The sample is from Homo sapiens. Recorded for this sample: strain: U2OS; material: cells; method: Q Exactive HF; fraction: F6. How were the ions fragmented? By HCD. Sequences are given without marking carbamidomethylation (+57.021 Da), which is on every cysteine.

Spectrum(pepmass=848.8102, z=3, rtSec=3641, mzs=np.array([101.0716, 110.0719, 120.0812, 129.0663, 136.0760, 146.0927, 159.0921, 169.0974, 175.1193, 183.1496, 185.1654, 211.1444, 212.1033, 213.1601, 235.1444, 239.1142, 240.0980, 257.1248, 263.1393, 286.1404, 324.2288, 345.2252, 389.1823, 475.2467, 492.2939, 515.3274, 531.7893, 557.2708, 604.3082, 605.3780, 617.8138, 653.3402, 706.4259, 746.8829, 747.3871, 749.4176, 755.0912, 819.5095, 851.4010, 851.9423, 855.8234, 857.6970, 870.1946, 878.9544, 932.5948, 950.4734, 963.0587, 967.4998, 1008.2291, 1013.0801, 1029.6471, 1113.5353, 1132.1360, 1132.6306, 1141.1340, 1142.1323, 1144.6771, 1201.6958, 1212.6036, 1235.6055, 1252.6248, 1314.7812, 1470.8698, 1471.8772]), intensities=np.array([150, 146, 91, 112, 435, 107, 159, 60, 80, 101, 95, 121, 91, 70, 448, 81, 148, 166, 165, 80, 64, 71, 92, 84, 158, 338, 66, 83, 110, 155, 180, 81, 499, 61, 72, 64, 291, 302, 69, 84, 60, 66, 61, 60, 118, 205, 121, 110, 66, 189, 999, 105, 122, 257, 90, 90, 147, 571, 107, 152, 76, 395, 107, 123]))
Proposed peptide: MLARYVPN(deam)KGVIGDPLLTLFVAR
Estimated confidence: likely
Other possibilities: MLARYVPNKGVIGDPLLTLFVAR at M+1 - long shot
The extra dalton could be deamidation or an isotope peak.
Protein: U11/U12 small nuclear ribonucleoprotein 35 kDa protein (SNRNP35, Q16560)
Residues: 35-57
Measured neutral mass: 2543.409 Da
Interpreted peaks for the leading candidate: 120.0812 imm F, 136.0760 imm Y, 175.1193 y1, 183.1496 int(PL-CO), 185.1654 int(VI-CO), 211.1444 int(PL), 213.1601 int(VI), 235.1444 int(YV-CO), 263.1393 int(YV), 286.1404 int(IGD), 324.2288 int(PLL), 345.2252 y3, 492.2939 y4, 515.3274 y9^2+, 605.3780 y5, 706.4259 y6, 819.5095 y7, 932.5948 y8, 1029.6471 y9, 1141.1340 b21-H2O^2+, 1144.6771 y10, 1201.6958 y11, 1314.7812 y12, 1470.8698 y14, 1471.8772 y14 13C